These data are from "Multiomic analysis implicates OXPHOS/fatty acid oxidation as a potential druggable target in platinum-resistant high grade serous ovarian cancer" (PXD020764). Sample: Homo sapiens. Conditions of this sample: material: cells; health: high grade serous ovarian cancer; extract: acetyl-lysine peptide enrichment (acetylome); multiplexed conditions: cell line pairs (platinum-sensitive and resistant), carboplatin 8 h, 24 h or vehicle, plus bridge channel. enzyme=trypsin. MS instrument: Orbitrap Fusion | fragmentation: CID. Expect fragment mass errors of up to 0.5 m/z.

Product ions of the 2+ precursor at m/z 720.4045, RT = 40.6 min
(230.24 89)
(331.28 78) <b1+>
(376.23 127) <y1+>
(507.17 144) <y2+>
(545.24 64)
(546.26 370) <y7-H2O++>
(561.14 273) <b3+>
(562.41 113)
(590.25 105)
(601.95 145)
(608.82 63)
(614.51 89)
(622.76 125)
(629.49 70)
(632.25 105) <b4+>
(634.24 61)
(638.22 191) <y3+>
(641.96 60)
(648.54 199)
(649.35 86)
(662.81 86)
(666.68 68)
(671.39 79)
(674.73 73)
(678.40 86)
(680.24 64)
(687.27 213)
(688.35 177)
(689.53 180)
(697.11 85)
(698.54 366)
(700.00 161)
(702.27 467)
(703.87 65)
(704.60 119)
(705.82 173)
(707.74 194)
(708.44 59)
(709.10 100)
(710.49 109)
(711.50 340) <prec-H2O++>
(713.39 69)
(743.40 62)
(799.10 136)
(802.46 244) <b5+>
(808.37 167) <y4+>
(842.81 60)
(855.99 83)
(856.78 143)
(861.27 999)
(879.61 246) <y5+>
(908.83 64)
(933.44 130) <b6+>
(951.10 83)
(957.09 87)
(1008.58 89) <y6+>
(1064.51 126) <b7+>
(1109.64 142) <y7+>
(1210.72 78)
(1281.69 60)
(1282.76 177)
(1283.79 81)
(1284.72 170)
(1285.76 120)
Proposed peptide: [TMT6plex]-TTEAK[Acetyl]MMK[TMT6plex]
How sure: 0.99
Mods: a TMT 6/10/11-plex tag on the N-terminus, acetylation on K5 and a TMT 6/10/11-plex tag on K8
Elemental formula: C56[13C]8H112N12[15N]2O18S2
Calculated monoisotopic mass: 1438.7930 Da
Share of listed intensity explained: 29%
Backbone bonds with an ion: 7 of 7
Source protein: Zinc finger Ran-binding domain-containing protein 2 (ZRANB2, O95218)
Location: 39-46
Species: Homo sapiens
Observed mass: 1438.794 Da
Order not shown by the fragments: none